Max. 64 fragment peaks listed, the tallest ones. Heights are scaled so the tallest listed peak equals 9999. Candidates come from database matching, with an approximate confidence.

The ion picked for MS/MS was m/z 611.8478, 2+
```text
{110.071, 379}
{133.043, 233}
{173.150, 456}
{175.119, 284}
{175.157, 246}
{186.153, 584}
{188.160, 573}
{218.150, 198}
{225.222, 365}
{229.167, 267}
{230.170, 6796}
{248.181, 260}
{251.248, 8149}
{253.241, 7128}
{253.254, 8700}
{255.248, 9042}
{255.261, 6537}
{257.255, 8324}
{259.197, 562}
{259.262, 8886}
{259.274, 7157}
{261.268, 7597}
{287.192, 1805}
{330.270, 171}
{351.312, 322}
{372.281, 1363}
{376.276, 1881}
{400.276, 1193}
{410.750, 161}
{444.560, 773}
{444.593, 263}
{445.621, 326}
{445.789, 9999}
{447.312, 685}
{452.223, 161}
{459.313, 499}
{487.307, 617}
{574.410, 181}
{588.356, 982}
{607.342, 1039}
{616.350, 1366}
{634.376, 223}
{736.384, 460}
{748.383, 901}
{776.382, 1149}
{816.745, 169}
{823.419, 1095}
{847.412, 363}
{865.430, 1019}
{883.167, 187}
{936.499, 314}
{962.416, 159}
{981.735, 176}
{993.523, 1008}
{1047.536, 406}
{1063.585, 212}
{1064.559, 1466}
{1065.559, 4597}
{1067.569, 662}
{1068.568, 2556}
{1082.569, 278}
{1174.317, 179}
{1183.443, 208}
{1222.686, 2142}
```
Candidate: (tmt)-GLSEC(cam)AK(tmt)
Confidence: 0.90
Modified residues: a TMT 6/10/11-plex tag on the N-terminus, carbamidomethylation on C5 and a TMT 6/10/11-plex tag on K7 | Monoisotopic mass: 1221.6793 Da | Precursor error: +1.4 ppm | Bonds covered: 6 of 6 | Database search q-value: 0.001 | Observed mass: 1221.681 Da | Stretches of unproven order: none
Fragment ions: immonium C(cam) 133.043, intact tag 230.170, a1 259.197, b1 287.192, a2 372.281, y1 376.276, b2 400.276, y2 447.312, a3 459.313, b3 487.307, a4 588.356, y3 607.342, b4 616.350, y4 736.384, a5 748.383, b5 776.382, y5 823.419, b6 847.412, y6 936.499, p 1222.686

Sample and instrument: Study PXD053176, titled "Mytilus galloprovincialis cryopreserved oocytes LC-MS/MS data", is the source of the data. The sample originates from Mytilus galloprovincialis. Sample conditions: material: oocytes; multiplexed conditions: seawater control, DMSO 1.5 M, ethylene glycol 1.5 M, each cryoprotectant with flash freezing or monitored slow freezing; fraction: 4. The digestion used trypsin. Measured on LTQ Orbitrap Elite.